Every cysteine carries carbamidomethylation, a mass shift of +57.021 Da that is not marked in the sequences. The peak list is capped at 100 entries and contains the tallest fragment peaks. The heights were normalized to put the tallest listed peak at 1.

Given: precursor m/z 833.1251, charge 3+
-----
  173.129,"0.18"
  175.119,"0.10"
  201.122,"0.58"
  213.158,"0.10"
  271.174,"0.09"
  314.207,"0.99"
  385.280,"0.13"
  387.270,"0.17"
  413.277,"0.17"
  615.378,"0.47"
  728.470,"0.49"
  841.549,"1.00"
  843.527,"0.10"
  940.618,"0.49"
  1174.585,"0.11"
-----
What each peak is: 175.12 y1 +R | 387.27 y3 +VL | 615.38 y5 +ID | 728.47 y6 +I | 841.55 y7 +I | 940.62 y8 +V | 201.12 b2 +TV | 314.21 b3 +L | 413.28 b4 +V | 271.17 y2-NH3 | 173.13 a2 | 385.28 a4 | 213.16 internal VL
Candidates: {"TVLVPIGNGTEEM[+15.9949]EAVIIIDVLR": "probable"}
Chemical formula: C110H189N27O36S
Calculated mass: 2496.3509 Da
Precursor mass error: +1.0 ppm
Intensity explained: 96%
Source protein: DJ-1/PfpI domain-containing protein (CHLRE_01g056331v5, A0A2K3E8F4)
Location: 12-34
Observed mass: 2496.353 Da

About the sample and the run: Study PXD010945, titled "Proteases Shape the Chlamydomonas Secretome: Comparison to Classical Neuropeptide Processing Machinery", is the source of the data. Sampled organism(s): Chlamydomonas reinhardtii. The digest was prepared with trypsin. These spectra were measured on Orbitrap Fusion.